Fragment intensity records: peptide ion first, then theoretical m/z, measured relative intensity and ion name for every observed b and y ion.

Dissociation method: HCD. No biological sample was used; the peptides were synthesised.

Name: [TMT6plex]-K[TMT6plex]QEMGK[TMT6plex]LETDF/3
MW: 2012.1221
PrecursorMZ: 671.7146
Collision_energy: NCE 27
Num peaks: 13
166.086 18 y1
281.113 9 y2
294.218 45 b1²⁺
358.247 27 b2²⁺
422.768 100 b3²⁺
488.289 45 b4²⁺
516.799 9 b5²⁺
587.428 9 b1
695.428 27 b6²⁺
751.970 9 b7²⁺
816.492 27 b8²⁺
1038.567 27 y7
1169.607 18 y8

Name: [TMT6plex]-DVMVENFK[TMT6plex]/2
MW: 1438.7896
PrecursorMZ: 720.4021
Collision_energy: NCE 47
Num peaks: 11
345.197 100 b1
376.276 16 y1
444.266 51 b2
523.344 7 y2
575.306 41 b3
637.387 5 y3
674.374 11 b4
766.430 3 y4
803.417 5 b5
865.498 1 y5
917.460 2 b6

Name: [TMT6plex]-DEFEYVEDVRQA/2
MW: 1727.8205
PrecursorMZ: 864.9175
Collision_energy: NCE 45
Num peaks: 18
218.114 13 y2
345.197 65 b1
374.215 11 y3
473.283 100 y4
474.240 55 b2
588.310 7 y5
621.308 32 b3
717.353 2 y6
750.351 74 b4
816.421 2 y7
913.414 26 b5
979.484 3 y8
1012.482 4 b6
1108.527 1 y9
1141.525 2 b7
1255.595 1 y10
1256.552 5 b8
1384.638 1 y11

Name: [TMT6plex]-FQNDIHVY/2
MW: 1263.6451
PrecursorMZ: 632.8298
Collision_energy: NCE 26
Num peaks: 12
182.081 1 y1
281.150 4 y2
377.239 1 b1
418.208 9 y3
492.759 100 b6²⁺
505.297 1 b2
531.293 9 y4
542.293 31 b7²⁺
619.340 1 b3
734.367 46 b4
847.451 60 b5
984.510 7 b6

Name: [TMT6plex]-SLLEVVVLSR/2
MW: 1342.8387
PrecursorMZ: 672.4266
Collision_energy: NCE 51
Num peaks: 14
175.119 35 y1
262.151 9 y2
287.190 3 y5²⁺
317.202 38 b1
375.235 6 y3
430.286 37 b2
474.303 4 y4
543.370 35 b3
573.372 3 y5
672.413 100 b4
771.481 27 b5
801.483 2 y7
870.550 6 b6
914.567 2 y8

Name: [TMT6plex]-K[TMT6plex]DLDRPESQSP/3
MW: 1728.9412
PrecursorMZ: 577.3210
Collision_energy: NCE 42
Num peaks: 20
116.071 100 y1
203.103 40 y2
294.218 6 b1²⁺
331.161 3 y3
351.731 50 b2²⁺
408.273 8 b3²⁺
465.787 47 b4²⁺
543.837 9 b5²⁺
587.428 4 b1
644.289 1 y6
656.885 11 b7²⁺
700.401 8 b8²⁺
702.455 8 b2
764.430 10 b9²⁺
800.390 12 y7
807.946 2 b10²⁺
915.417 2 y8
930.566 10 b4
1028.501 8 y9
1143.528 2 y10

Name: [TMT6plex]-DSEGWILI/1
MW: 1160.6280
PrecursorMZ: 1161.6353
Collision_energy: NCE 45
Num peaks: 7
245.186 1 y2
345.197 68 b1
432.229 34 b2
561.272 79 b3
618.293 100 b4
804.373 17 b5
917.457 2 b6